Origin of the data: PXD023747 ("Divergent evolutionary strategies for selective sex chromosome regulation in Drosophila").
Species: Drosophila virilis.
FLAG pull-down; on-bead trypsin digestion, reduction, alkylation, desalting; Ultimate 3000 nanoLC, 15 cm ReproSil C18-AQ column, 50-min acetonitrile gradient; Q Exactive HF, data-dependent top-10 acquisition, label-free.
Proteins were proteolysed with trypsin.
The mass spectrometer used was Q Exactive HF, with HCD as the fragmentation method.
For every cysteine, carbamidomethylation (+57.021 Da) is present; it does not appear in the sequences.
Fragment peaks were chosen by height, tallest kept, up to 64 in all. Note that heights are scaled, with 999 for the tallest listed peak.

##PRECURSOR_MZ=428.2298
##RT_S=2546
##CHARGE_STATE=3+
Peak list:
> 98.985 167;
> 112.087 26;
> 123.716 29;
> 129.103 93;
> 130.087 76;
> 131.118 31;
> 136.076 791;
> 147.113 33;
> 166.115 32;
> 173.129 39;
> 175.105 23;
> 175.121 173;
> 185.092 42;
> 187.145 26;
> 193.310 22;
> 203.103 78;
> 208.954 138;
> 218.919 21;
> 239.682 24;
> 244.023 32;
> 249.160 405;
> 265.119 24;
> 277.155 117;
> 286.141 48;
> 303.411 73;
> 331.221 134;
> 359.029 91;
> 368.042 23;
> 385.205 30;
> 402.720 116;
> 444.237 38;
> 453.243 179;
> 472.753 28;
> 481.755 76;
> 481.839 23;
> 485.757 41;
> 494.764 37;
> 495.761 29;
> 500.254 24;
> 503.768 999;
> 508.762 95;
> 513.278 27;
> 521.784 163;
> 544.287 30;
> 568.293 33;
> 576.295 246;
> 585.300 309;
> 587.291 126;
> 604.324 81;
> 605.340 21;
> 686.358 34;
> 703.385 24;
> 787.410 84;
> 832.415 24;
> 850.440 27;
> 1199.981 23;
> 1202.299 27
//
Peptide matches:
#1 LYTTTVSGERR 99%
Mods: none
Elemental formula: C54H91N17O19
Monoisotopic mass: 1281.6677 Da
Precursor mass error: -0.1 ppm
Backbone bonds with an ion: 7 of 10
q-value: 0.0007
From protein: ATP-dependent RNA helicase (Dvir\GJ19298, B4M1G4)
Organism: Drosophila virilis
Order not fixed by the main ion series: V6-E9
Ions assigned: 503.768 -> y9(2+) | 136.076 -> immonium Y | 249.160 -> a2 | 585.300 -> y10(2+) | 576.295 -> y10-18(2+) | 453.243 -> y8(2+) | 175.121 -> y1 | 331.221 -> y2 | 587.291 -> y5-17 | 277.155 -> b2 | 402.720 -> y7(2+) | 787.410 -> y7-17 | 203.103 -> TT internal | 185.092 -> TT-18 internal | 444.237 -> y8-18(2+) | 494.764 -> y9-18(2+) | 686.358 -> y6-17 | 166.115 -> y2(2+) | 112.087 -> immonium R-17 | 265.119 -> YT internal | 500.254 -> y4-17 | 703.385 -> y6